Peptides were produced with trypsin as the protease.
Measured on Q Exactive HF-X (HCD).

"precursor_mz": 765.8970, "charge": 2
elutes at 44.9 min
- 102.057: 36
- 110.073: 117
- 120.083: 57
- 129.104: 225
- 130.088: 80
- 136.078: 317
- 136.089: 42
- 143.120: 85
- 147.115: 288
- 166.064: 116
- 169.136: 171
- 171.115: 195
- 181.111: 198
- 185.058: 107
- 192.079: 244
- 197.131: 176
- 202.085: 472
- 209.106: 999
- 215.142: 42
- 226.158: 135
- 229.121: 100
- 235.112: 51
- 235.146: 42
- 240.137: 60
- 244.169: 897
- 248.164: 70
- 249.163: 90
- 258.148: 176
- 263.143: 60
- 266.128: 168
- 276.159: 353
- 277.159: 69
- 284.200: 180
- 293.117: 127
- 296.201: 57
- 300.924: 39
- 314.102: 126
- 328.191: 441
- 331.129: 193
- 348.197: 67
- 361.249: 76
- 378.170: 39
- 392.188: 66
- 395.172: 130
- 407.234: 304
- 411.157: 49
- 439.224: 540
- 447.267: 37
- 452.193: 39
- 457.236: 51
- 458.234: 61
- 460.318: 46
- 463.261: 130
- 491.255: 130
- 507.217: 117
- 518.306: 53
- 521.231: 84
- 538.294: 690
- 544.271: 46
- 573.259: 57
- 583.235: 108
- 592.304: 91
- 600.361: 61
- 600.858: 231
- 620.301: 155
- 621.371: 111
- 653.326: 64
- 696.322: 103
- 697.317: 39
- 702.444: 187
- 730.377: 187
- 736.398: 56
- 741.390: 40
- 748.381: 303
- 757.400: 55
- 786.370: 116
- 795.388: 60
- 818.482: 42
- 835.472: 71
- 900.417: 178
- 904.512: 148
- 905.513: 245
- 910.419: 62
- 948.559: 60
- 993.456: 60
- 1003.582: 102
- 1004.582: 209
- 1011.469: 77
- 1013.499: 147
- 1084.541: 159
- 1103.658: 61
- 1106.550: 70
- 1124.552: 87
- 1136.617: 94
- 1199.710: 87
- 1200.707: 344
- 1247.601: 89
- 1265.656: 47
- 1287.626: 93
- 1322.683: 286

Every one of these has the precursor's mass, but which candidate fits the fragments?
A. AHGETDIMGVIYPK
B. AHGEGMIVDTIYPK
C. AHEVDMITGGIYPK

B - AHGEGMIVDTIYPK.

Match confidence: near certain
Annotation:
209.106 → b2
244.169 → y2
328.191 → internal IVD
136.078 → Y immonium
407.234 → y3
147.115 → y1
1322.683 → y12
129.104 → y1-H2O
181.111 → a2
730.377 → y13++
266.128 → b3
226.158 → y2-H2O
395.172 → b4
110.073 → H immonium
621.371 → y5
583.235 → b6
696.322 → b7
1136.617 → y10
1287.626 → b12
1124.552 → b11
130.088 → y1-NH3
1011.469 → b10
835.472 → y7
1106.550 → b11-H2O
653.326 → y12-NH3++
910.419 → b9
795.388 → b8
993.456 → b10-H2O
948.559 → y8
736.398 → y6
1265.656 → y11
452.193 → b5
102.057 → E immonium
Probable co-eluting peptide: SNEPVVSEEVVLTK, 2+, precursor 765.42. Ions: b2 202.085, y2 248.164, b3 331.129, y3 361.249, y4 460.318, y8 904.512, y9 1003.582, y11 1199.710